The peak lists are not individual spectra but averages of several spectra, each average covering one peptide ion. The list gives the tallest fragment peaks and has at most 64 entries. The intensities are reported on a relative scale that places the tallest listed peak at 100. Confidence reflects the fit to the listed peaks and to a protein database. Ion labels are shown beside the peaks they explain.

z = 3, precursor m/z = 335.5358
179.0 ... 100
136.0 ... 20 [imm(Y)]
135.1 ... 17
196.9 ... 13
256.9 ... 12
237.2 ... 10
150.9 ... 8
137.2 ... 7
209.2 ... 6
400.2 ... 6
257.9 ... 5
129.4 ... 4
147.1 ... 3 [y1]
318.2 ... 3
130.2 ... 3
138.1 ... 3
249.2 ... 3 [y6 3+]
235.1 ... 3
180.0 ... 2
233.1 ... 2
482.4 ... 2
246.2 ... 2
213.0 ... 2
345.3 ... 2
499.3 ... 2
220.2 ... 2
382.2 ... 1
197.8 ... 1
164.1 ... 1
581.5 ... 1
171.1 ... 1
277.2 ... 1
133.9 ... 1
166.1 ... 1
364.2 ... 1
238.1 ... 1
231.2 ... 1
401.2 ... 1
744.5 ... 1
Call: FLYVHVVK
Reliability: fairly confident

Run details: Sampled organism(s): Zea mays. Method used for fragmentation: HCD. Expect fragment mass errors of up to 0.5 m/z.